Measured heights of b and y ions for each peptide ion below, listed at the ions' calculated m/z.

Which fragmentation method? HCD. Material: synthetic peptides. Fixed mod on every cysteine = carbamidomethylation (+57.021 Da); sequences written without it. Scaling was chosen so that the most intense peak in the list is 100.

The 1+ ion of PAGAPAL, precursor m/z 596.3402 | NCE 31
169.097 | 38 b(2)
203.139 | 7 y(2)
226.119 | 45 b(3)
297.156 | 71 b(4)
300.192 | 100 y(3)
394.208 | 10 b(5)
465.246 | 13 b(6)

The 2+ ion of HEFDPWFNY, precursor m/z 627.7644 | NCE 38
182.081 | 23 y(1)
267.109 | 51 b(2)
296.124 | 16 y(2)
406.672 | 1 b(6)^2
414.177 | 15 b(3)
443.193 | 1 y(3)
529.204 | 100 b(4)
626.257 | 27 b(5)
629.272 | 1 y(4)
812.336 | 33 b(6)
959.405 | 5 b(7)
1073.448 | 2 b(8)

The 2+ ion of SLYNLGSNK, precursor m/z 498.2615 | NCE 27
147.113 | 3 y(1)
201.123 | 32 b(2)
261.156 | 3 y(2)
348.188 | 4 y(3)
364.187 | 4 b(3)
398.203 | 10 y(7)^2
405.209 | 23 y(4)
454.745 | 2 y(8)^2
478.230 | 2 b(4)
518.293 | 17 y(5)
591.314 | 2 b(5)
632.336 | 32 y(6)
795.400 | 100 y(7)
908.484 | 1 y(8)

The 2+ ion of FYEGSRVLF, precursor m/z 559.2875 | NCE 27
166.086 | 24 y(1)
279.170 | 4 y(2)
311.139 | 24 b(2)
370.672 | 2 b(6)^2
420.206 | 5 b(7)^2
440.182 | 4 b(3)
476.748 | 3 b(8)^2
485.753 | 5 y(8)^2
534.340 | 2 y(4)
621.372 | 4 y(5)
678.393 | 40 y(6)
807.436 | 100 y(7)
839.405 | 9 b(7)
952.489 | 11 b(8)
970.499 | 20 y(8)

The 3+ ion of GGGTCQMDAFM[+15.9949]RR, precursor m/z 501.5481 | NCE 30
115.050 | 17 b(2)
172.072 | 9 b(3)
175.119 | 6 y(1)
273.119 | 4 b(4)
348.684 | 33 y(5)^2
406.198 | 10 y(6)^2
471.718 | 31 y(7)^2
535.747 | 52 y(8)^2
615.762 | 100 y(9)^2
666.286 | 21 y(10)^2
694.797 | 27 y(11)^2
696.361 | 6 y(5)

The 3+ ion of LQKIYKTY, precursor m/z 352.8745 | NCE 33
182.081 | 100 y(1)
242.150 | 13 b(2)
283.129 | 51 y(2)
370.245 | 17 b(3)
408.237 | 4 y(6)^2
411.224 | 57 y(3)
472.266 | 4 y(7)^2
483.329 | 4 b(4)
574.287 | 26 y(4)
687.371 | 11 y(5)
815.466 | 4 y(6)